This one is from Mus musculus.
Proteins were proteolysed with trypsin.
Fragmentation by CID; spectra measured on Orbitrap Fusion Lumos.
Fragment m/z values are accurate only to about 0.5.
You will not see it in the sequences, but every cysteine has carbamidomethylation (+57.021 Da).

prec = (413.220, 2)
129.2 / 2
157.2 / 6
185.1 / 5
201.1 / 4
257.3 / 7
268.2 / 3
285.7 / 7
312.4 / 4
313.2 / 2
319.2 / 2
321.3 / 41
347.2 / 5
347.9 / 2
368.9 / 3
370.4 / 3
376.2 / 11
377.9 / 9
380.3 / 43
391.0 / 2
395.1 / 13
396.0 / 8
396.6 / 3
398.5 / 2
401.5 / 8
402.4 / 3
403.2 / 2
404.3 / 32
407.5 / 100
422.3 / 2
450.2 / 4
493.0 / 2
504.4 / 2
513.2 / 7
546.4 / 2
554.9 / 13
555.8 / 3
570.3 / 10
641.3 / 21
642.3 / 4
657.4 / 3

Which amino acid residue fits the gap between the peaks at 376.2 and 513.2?
Gap of 137.0 observed, consistent with residue mass 137.1 for histidine (H).

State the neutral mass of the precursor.
The expression (m/z − 1.00728) × 2 evaluates to 824.425 Da.

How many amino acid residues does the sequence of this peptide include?
Its length is 9 residues.

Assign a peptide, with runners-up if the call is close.
- ALAGHGGSR: confident, 99%

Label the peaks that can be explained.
{"y7²⁺": 321.3, "precursor-H2O²⁺": 404.3, "y7": 641.3, "y4": 376.2, "y6": 570.3, "y8²⁺": 377.9, "y5²⁺": 257.3, "y6²⁺": 285.7, "y5": 513.2, "b2": 185.1, "b5": 450.2, "y7 isotope": 642.3, "a5": 422.3, "b7-H2O": 546.4, "y3": 319.2}

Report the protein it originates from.
Neurofibromin (Nf1, Q04690), residues 306 to 314.

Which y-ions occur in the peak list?
y3, y4, y5, y6, y7 and y8.